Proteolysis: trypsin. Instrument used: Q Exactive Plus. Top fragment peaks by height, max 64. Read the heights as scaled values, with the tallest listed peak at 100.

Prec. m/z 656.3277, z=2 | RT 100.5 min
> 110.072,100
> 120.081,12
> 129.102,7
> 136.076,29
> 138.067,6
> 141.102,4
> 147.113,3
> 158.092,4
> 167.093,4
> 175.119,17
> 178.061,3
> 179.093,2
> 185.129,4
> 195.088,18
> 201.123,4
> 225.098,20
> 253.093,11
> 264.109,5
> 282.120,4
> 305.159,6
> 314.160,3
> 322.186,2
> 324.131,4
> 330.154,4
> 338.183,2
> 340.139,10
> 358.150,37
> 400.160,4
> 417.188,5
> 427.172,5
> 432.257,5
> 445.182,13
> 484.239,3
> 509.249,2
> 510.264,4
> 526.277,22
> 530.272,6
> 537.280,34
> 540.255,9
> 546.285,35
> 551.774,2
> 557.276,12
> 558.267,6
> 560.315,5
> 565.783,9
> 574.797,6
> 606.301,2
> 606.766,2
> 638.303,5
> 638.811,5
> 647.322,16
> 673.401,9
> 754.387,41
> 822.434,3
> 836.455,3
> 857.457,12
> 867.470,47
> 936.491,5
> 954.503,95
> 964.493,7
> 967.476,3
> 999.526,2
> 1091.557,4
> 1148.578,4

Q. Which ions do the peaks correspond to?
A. 175.119: y1 +R; 322.186: y2 +F; 526.277: y4 +GF; 754.387: y6 +VE; 867.470: y7 +L; 954.503: y8 +S; 1091.557: y9 +H; 546.285: y9 2+; 1148.578: y10 +G; 574.797: y10 2+; 358.150: b3 +YGH; 445.182: b4 +S; 558.267: b5 +L; 158.092: y1-NH3; 305.159: y2-NH3; 509.249: y4-NH3; 936.491: y8-H2O; 537.280: y9-H2O 2+; 340.139: b3-H2O; 427.172: b4-H2O; 540.255: b5-H2O; 330.154: a3; 417.188: a4; 530.272: a5; 647.322: p-H2O 2+; 167.093: internal-GH-CO; 195.088: internal-GH; 201.123: internal-SL; 225.098: internal-HS; 264.109: internal-GHS-H2O; 282.120: internal-GHS; 338.183: internal-HSL; 110.072: imm(H); 120.081: imm(F); 136.076: imm(Y)

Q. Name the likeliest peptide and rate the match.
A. YGHSLVEGFFR
ID confidence: 99%

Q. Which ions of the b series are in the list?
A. b3, b4 and b5.